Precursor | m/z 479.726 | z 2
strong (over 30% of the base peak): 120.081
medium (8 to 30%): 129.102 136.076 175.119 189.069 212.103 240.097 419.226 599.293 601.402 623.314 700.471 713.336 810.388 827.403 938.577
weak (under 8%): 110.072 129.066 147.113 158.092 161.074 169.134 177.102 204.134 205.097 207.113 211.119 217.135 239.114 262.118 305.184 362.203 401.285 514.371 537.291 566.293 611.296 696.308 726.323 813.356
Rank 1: MGFGFGGTGK, 99%
Modified residues: none | Chemical formula: C43H63N11O12S | Explained intensity: 48% | Backbone bonds with an ion: 9 of 9 | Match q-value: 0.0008 | Precursor neutral mass: 957.437 Da | Residues the ladder does not order: none
Fragment annotation: 120.081 is imm(F); 129.102 is y(1)-H2O; 147.113 is y(1); 161.074 is a(2); 177.102 is GF-CO internal; 189.069 is b(2); 204.134 is y(2); 205.097 is GF internal; 262.118 is GFG internal; 305.184 is y(3); 362.203 is y(4); 419.226 is y(5); 566.293 is y(6); 623.314 is y(7); 827.403 is y(9)

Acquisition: The study's record names Spodoptera frugiperda and Trichoplusia ni. The sample: strain: Sf21; material: cells; extract: tryptic peptides, high pH reversed-phase prefractionated; method: MaxQuant Andromeda peak list, HCD FTMS. Digestion protease: trypsin. Fragment peaks have been charge-reduced to 1+ wherever their charge could be determined.